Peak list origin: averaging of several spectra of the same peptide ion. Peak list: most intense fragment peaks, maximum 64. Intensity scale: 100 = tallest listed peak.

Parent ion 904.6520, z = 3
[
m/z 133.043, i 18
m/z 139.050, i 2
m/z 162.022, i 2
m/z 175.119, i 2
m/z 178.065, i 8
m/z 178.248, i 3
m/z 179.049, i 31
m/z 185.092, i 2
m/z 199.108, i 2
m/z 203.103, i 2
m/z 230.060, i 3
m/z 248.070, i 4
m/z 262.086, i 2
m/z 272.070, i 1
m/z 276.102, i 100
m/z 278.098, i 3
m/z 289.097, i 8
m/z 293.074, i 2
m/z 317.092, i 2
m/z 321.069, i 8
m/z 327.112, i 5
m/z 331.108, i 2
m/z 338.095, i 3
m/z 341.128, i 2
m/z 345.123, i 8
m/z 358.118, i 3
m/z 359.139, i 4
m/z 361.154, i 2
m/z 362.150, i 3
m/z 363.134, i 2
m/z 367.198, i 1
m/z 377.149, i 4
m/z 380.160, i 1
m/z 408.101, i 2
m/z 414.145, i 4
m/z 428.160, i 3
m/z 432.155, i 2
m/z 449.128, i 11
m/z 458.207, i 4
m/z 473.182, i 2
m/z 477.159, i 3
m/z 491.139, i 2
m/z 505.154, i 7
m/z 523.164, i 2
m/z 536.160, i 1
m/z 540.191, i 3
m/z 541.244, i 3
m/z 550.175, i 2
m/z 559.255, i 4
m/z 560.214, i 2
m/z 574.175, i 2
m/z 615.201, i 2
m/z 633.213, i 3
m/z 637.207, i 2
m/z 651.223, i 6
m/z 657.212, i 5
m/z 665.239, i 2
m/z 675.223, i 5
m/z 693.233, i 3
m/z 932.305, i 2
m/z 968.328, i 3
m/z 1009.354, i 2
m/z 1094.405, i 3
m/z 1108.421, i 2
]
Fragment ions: immonium C(cam) (133.043) | y1+ (179.049) | b2-H2O+ (185.092) | internal PT (199.108) | b2+ (203.103) | internal SC[Carbamidomethyl]-H2O (230.060) | internal SC[Carbamidomethyl] (248.070) | internal TC[Carbamidomethyl] (262.086) | y2+ (276.102) | internal C[Carbamidomethyl]Q (289.097) | internal C[Carbamidomethyl]C[Carbamidomethyl]-CO (293.074) | internal C[Carbamidomethyl]C[Carbamidomethyl] (321.069) | b3-H2O+ (345.123) | y3-H2O+ (359.139) | internal TC[Carbamidomethyl]V (361.154) | b3+ (363.134) | y3+ (377.149) | internal SC[Carbamidomethyl]C[Carbamidomethyl] (408.101) | internal C[Carbamidomethyl]C[Carbamidomethyl]Q (449.128) | internal PTC[Carbamidomethyl]V (458.207) | internal C[Carbamidomethyl]QPS (473.182) | b4-H2O+ (505.154) | b4+ (523.164) | internal SC[Carbamidomethyl]C[Carbamidomethyl]Q (536.160) | internal TC[Carbamidomethyl]C[Carbamidomethyl]Q (550.175) | internal PTC[Carbamidomethyl]VT (559.255) | b5-H2O+ (633.213) | b5+ (651.223) | internal PSC[Carbamidomethyl]C[Carbamidomethyl]ST (693.233) | y8+ (968.328) | b8+ (1009.354) | b9+ (1108.421)
Rank 1: TTC[Carbamidomethyl]C[Carbamidomethyl]QPTC[Carbamidomethyl]VTSC[Carbamidomethyl]C[Carbamidomethyl]QPSC[Carbamidomethyl]C[Carbamidomethyl]STPC[Carbamidomethyl]
Certainty: 90%
Other candidates: nothing close
Chemical formula: C99H162N32O41S8 | Cleavages seen: 10 of 21

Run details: Species sampled: Homo sapiens. Ion dissociation was performed by HCD.